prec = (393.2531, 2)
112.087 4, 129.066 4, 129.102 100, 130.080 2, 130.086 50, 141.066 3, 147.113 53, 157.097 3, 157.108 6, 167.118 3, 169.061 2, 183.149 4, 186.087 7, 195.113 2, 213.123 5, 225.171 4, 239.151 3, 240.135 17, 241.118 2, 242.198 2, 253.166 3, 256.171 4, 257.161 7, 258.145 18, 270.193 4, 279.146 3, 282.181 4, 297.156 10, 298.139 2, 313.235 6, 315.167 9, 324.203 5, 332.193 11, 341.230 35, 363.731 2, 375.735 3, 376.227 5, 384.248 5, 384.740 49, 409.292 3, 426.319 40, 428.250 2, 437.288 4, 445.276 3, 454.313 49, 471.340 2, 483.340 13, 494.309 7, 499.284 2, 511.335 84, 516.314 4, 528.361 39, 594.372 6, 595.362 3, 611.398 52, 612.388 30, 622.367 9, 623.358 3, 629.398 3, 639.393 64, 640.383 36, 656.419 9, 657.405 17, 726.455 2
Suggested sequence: RLAIGQK (99%)
Chemical formula: C34H64N12O9
Precursor error: -0.3 ppm
Cleavages seen: 6 of 6
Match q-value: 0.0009
Order not fixed by the main ion series: none
Annotation: imm R-NH3 = 112.087, y1-H2O = 129.102, y1-NH3 = 130.086, y1 = 147.113, GQ internal = 186.087, a2 = 242.198, b2-NH3 = 253.166, b5 2+ = 256.171, y2-H2O = 257.161, y2-NH3 = 258.145, b2 = 270.193, a3 = 313.235, y3-NH3 = 315.167, b3-NH3 = 324.203, y3 = 332.193, b3 = 341.230, precursor-H2O 2+ = 384.248, precursor-NH3 2+ = 384.740, a4 = 426.319, y4-NH3 = 428.250, b4-NH3 = 437.288, y4 = 445.276, b4 = 454.313, a5 = 483.340, b5-NH3 = 494.309, y5-NH3 = 499.284, b5 = 511.335, y5 = 516.314, a6 = 611.398, b6-NH3 = 622.367, y6 = 629.398, b6 = 639.393

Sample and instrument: The proteins had been digested by trypsin. Precursors were fragmented using HCD; instrument: Orbitrap Exploris 480.